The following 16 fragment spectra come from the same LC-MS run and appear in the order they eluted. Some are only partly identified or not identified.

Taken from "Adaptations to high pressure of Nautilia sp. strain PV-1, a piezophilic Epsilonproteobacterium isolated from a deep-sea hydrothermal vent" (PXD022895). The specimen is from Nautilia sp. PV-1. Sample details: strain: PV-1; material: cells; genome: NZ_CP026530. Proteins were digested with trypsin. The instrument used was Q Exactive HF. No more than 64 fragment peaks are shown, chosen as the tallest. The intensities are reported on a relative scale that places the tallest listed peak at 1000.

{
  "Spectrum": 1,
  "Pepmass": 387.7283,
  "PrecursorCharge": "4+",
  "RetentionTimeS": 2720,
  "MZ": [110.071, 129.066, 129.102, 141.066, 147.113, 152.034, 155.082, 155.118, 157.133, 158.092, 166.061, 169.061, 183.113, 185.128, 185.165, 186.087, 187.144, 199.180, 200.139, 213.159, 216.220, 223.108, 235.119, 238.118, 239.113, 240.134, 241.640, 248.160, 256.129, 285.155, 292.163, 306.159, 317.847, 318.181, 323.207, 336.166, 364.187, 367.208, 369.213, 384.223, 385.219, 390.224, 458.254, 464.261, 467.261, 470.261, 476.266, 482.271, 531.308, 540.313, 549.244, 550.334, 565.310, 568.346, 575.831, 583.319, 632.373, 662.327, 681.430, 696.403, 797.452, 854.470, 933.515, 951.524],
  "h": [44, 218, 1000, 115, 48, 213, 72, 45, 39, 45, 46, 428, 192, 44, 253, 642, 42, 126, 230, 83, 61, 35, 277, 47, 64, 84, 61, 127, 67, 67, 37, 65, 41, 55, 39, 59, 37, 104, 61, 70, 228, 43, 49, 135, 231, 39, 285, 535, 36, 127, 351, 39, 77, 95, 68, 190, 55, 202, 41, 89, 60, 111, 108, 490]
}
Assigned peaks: none made
What it could be: no confident match

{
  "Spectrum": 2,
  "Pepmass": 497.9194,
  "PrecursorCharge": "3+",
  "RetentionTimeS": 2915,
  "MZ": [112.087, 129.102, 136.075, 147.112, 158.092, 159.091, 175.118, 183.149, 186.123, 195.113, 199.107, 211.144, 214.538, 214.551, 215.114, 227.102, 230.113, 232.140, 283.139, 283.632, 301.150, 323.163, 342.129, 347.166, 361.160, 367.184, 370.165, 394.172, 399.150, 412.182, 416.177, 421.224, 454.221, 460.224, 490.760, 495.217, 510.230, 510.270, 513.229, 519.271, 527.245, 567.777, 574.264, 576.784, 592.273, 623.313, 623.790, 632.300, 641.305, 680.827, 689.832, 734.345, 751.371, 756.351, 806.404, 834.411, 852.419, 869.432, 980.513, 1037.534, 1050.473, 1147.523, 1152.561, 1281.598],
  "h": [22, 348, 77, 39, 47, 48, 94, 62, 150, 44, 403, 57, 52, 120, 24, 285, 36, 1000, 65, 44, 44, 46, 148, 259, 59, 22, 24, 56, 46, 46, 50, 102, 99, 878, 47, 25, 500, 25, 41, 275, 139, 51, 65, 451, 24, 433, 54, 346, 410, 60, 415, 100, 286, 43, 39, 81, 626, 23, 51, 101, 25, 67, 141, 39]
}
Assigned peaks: imm R-NH3 at 112.09; imm Y at 136.08; y1-NH3 at 158.09; y1 at 175.12; a2 at 183.15; GK internal at 186.12; PE-CO internal at 199.11; b2 at 211.14; y2-NH3 at 215.11; PE internal at 227.10; TQ internal at 230.11; y2 at 232.14; DGK internal at 301.15; PED internal at 342.13; y3 at 347.17; y6-H2O++ at 367.18; PEDG internal at 399.15; y12+++ at 460.22; y8++ at 490.76; y4 at 510.23; y9-H2O++ at 510.27; y9++ at 519.27; PEDGK internal at 527.25; y10-H2O++ at 567.78; y10++ at 576.78; y5 at 623.31; y11-H2O++ at 632.30; y11++ at 641.31; y12-H2O++ at 680.83; y12++ at 689.83; y6-NH3 at 734.35; y6 at 751.37; y7-H2O at 834.41; y7 at 852.42; b8 at 869.43; y8 at 980.51; y9 at 1037.53; y10 at 1152.56; y11 at 1281.60
What it could be:
- IPEDGKTQLYDGR: 99%
Calculated mass: 1490.7365 Da

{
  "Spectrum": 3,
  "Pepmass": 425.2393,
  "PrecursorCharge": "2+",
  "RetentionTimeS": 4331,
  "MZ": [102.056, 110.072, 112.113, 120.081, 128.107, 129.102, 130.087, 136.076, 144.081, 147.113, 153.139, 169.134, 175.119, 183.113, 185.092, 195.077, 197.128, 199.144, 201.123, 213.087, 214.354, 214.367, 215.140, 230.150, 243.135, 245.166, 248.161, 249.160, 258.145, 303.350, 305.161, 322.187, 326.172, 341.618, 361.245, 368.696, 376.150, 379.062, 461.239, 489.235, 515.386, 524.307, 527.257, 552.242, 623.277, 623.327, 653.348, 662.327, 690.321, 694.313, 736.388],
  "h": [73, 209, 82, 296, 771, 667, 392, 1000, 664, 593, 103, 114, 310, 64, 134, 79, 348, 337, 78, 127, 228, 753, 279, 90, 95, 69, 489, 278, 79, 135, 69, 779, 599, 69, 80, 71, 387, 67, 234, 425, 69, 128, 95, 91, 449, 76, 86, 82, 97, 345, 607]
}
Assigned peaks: none made
What it could be: none found

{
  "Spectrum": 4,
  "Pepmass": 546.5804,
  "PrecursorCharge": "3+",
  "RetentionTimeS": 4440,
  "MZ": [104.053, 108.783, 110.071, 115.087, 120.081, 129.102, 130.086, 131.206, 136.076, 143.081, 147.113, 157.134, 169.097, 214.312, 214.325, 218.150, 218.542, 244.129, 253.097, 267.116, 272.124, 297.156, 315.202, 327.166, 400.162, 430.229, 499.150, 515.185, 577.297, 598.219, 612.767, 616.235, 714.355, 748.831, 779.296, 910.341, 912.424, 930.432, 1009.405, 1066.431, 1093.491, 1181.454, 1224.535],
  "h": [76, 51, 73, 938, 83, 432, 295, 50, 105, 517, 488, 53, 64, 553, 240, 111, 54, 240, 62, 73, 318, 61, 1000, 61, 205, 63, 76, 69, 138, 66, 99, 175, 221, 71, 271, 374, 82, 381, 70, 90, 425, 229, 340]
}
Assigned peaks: imm M at 104.05; imm H at 110.07; a2 at 115.09; imm F at 120.08; y1-H2O at 129.10; y1-NH3 at 130.09; imm Y at 136.08; b2 at 143.08; y1 at 147.11; PA internal at 169.10; y2 at 218.15; N[Deamidated]GV internal at 272.12; y3 at 315.20; DHF internal at 400.16; y4 at 430.23; DHFD internal at 515.19; y5 at 577.30; y10++ at 612.77; y6 at 714.36; y8-H2O at 912.42; y8 at 930.43; y9 at 1093.49; y10 at 1224.54
What it could be:
- AAN[Deamidated]GVMYTDHFDPAK: 90%
Calculated mass: 1636.7192 Da

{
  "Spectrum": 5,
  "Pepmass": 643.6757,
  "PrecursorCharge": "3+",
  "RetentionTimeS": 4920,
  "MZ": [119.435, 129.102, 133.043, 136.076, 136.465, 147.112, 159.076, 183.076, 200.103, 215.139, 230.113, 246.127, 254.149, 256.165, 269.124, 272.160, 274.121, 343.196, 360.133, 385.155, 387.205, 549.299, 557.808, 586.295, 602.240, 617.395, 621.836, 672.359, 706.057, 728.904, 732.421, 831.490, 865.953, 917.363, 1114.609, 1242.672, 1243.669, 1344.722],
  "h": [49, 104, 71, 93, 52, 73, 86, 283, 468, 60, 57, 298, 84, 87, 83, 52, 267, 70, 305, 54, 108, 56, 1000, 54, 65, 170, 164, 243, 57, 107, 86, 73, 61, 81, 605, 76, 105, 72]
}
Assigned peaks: y1-H2O at 129.10; imm C(cam) at 133.04; y1 at 147.11; TG internal at 159.08; b2-NH3 at 183.08; b2 at 200.10; LT internal at 215.14; TGA internal at 230.11; C[Carbamidomethyl]L-CO internal at 246.13; LTG-H2O internal at 254.15; LTG internal at 272.16; C[Carbamidomethyl]L internal at 274.12; LTGA internal at 343.20; b3 at 360.13; C[Carbamidomethyl]LL internal at 387.21; y10-NH3++ at 549.30; y10++ at 557.81; b5 at 586.30; y5 at 617.40; y12++ at 621.84; y13++ at 672.36; y14++ at 728.90; y6 at 732.42; y7 at 831.49; y10 at 1114.61; y12 at 1242.67; y12 iso1 at 1243.67
What it could be:
- AQC[Carbamidomethyl]LLTGAPGEVDK[Methyl]SQLK: 75%
- AQC[Carbamidomethyl]LLTGAPGEVD[Methyl]KSQLK: 10%

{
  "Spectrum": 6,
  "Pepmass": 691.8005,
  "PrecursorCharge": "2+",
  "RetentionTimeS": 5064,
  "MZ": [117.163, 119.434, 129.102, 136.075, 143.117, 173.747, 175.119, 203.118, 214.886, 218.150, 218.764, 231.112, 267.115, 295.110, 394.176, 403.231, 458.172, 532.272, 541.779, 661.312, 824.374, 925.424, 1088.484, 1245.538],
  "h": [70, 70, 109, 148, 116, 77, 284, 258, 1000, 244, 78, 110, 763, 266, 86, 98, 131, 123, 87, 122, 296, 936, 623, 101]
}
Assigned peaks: none made
What it could be: no confident match

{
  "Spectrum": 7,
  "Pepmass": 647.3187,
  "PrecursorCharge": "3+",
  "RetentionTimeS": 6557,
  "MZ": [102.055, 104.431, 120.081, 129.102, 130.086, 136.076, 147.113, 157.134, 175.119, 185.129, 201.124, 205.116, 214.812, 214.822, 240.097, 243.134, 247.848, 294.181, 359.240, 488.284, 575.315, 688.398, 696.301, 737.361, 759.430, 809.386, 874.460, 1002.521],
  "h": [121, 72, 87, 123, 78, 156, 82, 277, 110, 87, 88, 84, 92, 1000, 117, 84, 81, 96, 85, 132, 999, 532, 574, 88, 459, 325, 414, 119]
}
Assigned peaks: imm E at 102.06; imm Y at 136.08; AI-CO internal at 157.13; y1 at 175.12; AI internal at 185.13; IS internal at 201.12; IE internal at 243.13; y4 at 488.28; y5 at 575.32; y6 at 688.40; b6 at 696.30; y7 at 759.43; b7 at 809.39; y8 at 874.46; y9 at 1002.52
What it could be:
- KM[Oxidation]YAADIEQDAISE[Methyl]AVR: 60%
- KM[Oxidation]YAADIEQDAISEAVR[Methyl]: 5%

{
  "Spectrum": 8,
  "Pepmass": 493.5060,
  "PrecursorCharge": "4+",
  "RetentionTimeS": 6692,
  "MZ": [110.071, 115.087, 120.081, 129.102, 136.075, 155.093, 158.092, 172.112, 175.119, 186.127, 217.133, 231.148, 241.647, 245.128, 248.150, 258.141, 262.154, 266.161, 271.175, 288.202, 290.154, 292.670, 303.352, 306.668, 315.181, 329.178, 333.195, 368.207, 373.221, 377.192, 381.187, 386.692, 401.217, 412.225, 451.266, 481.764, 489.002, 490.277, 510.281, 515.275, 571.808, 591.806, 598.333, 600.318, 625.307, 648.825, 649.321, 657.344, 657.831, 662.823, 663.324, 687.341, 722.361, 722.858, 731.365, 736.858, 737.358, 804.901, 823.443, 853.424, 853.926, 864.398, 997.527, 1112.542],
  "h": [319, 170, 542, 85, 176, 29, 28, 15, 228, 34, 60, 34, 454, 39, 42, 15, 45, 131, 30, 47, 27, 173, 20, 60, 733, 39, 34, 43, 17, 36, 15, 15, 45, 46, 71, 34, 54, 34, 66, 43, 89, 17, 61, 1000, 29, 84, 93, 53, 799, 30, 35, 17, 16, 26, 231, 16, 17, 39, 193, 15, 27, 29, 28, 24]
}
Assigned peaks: imm H at 110.07; imm F at 120.08; imm Y at 136.08; y1-NH3 at 158.09; y1 at 175.12; PF-CO internal at 217.13; PF internal at 245.13; b2-H2O at 248.15; b2 at 266.16; y2-NH3 at 271.18; y2 at 288.20; b5++ at 329.18; KPF internal at 373.22; GYR internal at 377.19; b6++ at 386.69; y6++ at 412.23; y3 at 451.27; y7-NH3++ at 481.76; p-H2O++++ at 489.00; y7++ at 490.28; b4 at 510.28; y8++ at 571.81; y9-NH3++ at 591.81; y4 at 598.33; y9++ at 600.32; y10-NH3++ at 649.32; b5 at 657.34; y10++ at 657.83; b11++ at 687.34; y11-NH3++ at 722.86; y11++ at 731.37; y12++ at 804.90; y6 at 823.44; y13++ at 853.42; y13++ iso1 at 853.93
What it could be:
- HKPFFN[Deamidated]GYRPQFYIR: 99%
Calculated mass: 1969.9951 Da

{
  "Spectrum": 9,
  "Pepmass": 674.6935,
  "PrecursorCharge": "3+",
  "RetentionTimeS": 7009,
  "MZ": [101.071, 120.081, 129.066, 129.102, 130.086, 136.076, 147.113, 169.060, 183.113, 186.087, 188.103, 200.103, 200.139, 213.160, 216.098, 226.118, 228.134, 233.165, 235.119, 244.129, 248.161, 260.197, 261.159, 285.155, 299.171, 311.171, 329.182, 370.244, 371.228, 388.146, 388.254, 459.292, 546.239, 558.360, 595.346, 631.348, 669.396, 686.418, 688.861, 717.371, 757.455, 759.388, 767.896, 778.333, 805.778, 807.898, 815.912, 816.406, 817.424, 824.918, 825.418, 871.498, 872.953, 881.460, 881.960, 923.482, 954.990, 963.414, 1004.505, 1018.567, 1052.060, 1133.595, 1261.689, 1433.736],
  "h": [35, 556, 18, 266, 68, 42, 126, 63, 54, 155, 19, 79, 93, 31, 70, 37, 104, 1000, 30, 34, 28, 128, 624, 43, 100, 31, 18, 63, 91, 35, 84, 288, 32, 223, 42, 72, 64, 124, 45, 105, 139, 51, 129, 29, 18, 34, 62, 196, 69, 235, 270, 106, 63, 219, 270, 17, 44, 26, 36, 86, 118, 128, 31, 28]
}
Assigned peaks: none made
What it could be: unknown

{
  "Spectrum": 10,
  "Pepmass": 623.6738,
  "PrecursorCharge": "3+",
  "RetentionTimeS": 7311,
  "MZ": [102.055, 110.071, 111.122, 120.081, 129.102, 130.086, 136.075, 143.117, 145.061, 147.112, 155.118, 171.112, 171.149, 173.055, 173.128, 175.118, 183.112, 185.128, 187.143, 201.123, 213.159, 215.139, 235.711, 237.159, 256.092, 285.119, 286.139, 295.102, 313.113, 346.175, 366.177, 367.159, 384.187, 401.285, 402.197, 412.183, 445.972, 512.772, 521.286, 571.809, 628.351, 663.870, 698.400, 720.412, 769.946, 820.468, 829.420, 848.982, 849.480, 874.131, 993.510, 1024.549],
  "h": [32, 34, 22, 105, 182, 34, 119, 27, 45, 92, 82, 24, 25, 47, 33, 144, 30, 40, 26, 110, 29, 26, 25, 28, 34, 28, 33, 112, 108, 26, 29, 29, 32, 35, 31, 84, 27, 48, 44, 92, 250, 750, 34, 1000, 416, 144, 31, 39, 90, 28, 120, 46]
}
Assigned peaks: imm E at 102.06; a2 at 145.06; b2 at 173.06; TV-CO internal at 173.13; y1 at 175.12; TV-H2O internal at 183.11; LA internal at 185.13; LT-CO internal at 187.14; TV internal at 201.12; VL internal at 213.16; LT internal at 215.14; b4-H2O at 313.11; y3 at 401.29; b5-H2O at 412.18; y8-NH3++ at 512.77; y8++ at 521.29; y9++ at 571.81; y10++ at 628.35; y11++ at 663.87; y12++ at 720.41; y13++ at 769.95; y14++ at 820.47; y15++ at 848.98
What it could be:
- GN[Deamidated]GTVLALTPEREELLR: 90%
Calculated mass: 1868.0003 Da

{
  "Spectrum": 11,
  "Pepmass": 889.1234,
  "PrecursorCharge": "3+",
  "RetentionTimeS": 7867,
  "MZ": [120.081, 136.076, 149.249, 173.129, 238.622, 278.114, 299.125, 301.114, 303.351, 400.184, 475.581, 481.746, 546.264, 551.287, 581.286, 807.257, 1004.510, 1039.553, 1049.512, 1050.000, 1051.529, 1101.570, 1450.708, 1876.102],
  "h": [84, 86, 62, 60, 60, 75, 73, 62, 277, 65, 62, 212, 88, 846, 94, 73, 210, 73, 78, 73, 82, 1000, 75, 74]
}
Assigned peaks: imm F at 120.08; EGN internal at 301.11; y5 at 546.26; y10++ at 551.29; b6 at 581.29; y9 at 1004.51; b22-NH3++ at 1051.53; y10 at 1101.57; b16 at 1450.71
What it could be:
- IGAHAMIGGASAVAQDIPPFTIAEGNR picked at isotope +1: 60%

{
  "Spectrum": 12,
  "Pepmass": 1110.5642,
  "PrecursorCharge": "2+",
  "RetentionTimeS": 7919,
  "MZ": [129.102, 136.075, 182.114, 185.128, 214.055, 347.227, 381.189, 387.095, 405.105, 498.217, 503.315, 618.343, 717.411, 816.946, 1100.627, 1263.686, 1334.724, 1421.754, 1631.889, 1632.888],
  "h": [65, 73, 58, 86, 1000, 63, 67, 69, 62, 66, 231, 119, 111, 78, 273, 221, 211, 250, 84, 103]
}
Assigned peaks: y1-H2O at 129.10; imm Y at 136.08; b2 at 185.13; y3 at 347.23; EC[Carbamidomethyl]D-H2O internal at 387.10; EC[Carbamidomethyl]D internal at 405.11; y5 at 503.32; y6 at 618.34; y7 at 717.41; y12 at 1100.63; y13 at 1263.69; y14 at 1334.72; y15 at 1421.75; y17 at 1631.89; y17 iso1 at 1632.89
What it could be:
- ALEC[Carbamidomethyl]DPISAYGGVVAVN[Deamidated]GVVTK: 90%
Calculated mass: 2219.1144 Da

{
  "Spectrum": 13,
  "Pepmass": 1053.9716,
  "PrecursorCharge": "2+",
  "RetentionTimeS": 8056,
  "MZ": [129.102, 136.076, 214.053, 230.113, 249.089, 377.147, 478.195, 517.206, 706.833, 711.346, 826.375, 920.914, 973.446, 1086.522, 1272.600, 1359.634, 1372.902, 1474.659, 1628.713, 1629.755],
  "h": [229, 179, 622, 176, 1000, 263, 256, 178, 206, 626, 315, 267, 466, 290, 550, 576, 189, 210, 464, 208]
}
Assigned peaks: y1-H2O at 129.10; imm Y at 136.08; QT internal at 230.11; b2 at 249.09; b3 at 377.15; b4 at 478.20; b5-H2O at 517.21; y6 at 711.35; y7 at 826.38; y16-NH3++ at 920.91; y8 at 973.45; y9 at 1086.52; y10 at 1272.60; y11 at 1359.63; y12 at 1474.66
What it could be:
- TM[Oxidation]QTGPN[Deamidated]SWLFDAC[Carbamidomethyl]GYIK picked at isotope +1: 90%
Calculated mass: 2104.9234 Da

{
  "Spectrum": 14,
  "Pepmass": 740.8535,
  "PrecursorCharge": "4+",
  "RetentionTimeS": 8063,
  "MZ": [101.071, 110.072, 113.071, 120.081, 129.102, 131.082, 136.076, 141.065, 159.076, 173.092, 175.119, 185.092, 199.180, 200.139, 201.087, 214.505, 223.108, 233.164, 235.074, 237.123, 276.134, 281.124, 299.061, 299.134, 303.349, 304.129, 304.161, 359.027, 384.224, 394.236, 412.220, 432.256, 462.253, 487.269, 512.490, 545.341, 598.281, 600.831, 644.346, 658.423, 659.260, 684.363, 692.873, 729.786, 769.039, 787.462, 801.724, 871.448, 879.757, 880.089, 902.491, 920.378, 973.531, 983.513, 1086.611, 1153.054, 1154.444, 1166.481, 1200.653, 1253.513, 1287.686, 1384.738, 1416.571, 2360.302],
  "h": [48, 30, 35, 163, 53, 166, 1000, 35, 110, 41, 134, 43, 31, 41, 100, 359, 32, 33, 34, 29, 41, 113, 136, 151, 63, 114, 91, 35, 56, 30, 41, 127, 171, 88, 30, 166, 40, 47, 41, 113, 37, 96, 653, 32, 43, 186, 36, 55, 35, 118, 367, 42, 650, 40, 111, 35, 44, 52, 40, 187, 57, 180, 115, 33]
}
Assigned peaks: imm H at 110.07; imm F at 120.08; a2 at 131.08; imm Y at 136.08; b2-H2O at 141.07; b2 at 159.08; y1 at 175.12; PS internal at 185.09; SM[Oxidation] internal at 235.07; PSN-H2O internal at 281.12; PSN internal at 299.13; b3-H2O at 304.13; y2 at 304.16; y6++ at 394.24; PSNI internal at 412.22; y3 at 432.26; y12+++ at 462.25; y8++ at 487.27; y4 at 545.34; PSNIAD internal at 598.28; y10++ at 600.83; y11++ at 644.35; y5 at 658.42; y12-NH3++ at 684.36; y12++ at 692.87; y6 at 787.46; y20+++ at 801.72; y15++ at 871.45; y22+++ at 879.76; y22+++ iso1 at 880.09; y7 at 902.49; y8 at 973.53; y9 at 1086.61; y10 at 1200.65; y11 at 1287.69; y12 at 1384.74
What it could be:
- GTYSM[Oxidation]VFDHYEEVPSNIADEIIKER picked at isotope +2: 98%
Calculated mass: 2957.3753 Da

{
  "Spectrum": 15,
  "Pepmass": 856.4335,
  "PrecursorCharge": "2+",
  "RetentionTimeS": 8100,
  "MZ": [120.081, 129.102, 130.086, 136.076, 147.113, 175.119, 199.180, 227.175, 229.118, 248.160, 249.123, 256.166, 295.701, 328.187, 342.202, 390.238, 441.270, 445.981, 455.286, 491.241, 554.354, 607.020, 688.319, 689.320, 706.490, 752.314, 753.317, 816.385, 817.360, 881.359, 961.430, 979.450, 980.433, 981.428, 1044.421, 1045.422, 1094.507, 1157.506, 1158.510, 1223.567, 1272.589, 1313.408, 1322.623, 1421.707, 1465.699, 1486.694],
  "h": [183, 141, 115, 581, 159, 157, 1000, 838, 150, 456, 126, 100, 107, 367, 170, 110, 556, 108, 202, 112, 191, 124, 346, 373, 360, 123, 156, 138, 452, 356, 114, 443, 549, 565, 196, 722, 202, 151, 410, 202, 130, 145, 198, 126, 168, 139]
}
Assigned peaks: imm Y at 136.08; y1 at 175.12; a2 at 199.18; b2 at 227.18; IVD internal at 328.19; DLL internal at 342.20; LLY internal at 390.24; b4 at 441.27; y4 at 491.24; b5 at 554.35; y7-CH4SO at 688.32; y7-CH4SO iso1 at 689.32; y7 at 752.31; y7 iso1 at 753.32; y8-CH4SO at 817.36; y8 at 881.36; y9 at 1044.42; y9 iso1 at 1045.42; y10 at 1157.51; y10 iso1 at 1158.51
What it could be:
- LIVDLLYEGGM[Oxidation]ANMR picked at isotope +1: 85%
- LIVDLLYEGGMANM[Oxidation]R picked at isotope +1: 15%
Calculated mass: 1709.8481 Da

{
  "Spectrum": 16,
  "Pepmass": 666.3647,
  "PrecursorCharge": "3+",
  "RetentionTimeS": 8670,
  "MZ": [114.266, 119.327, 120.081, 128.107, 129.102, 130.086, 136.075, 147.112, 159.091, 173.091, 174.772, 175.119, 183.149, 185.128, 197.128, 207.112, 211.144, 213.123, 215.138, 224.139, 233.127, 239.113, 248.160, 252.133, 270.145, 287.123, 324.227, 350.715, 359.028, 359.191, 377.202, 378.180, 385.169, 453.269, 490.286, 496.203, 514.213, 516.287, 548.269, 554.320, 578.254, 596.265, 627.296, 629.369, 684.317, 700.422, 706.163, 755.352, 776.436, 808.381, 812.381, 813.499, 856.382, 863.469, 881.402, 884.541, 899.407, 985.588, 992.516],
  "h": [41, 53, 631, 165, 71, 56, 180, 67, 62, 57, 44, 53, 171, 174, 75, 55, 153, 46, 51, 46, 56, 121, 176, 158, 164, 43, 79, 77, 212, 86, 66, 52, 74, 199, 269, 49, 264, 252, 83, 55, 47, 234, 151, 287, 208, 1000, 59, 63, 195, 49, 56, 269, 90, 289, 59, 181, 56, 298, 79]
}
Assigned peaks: a1 at 128.11; y1-H2O at 129.10; y1-NH3 at 130.09; y1 at 147.11; TA internal at 173.09; LP-CO internal at 183.15; AL internal at 185.13; LT-H2O internal at 197.13; LP internal at 211.14; LT internal at 215.14; y2 at 248.16; b2-H2O at 252.13; b2 at 270.15; LPI internal at 324.23; y6++ at 350.72; y3-H2O at 359.19; y3 at 377.20; b3 at 385.17; PIIE internal at 453.27; y4 at 490.29; b4-H2O at 496.20; b4 at 514.21; PIIET internal at 554.32; b5 at 627.30; b6 at 684.32; y6 at 700.42; b7 at 755.35; b8 at 812.38; y7 at 813.50; b9-H2O at 881.40; y8 at 884.54; b9 at 899.41; y9 at 985.59
What it could be:
- [Acetyl]-LNDELGAGSLTALPIIETK: 85%
Calculated mass: 1996.0728 Da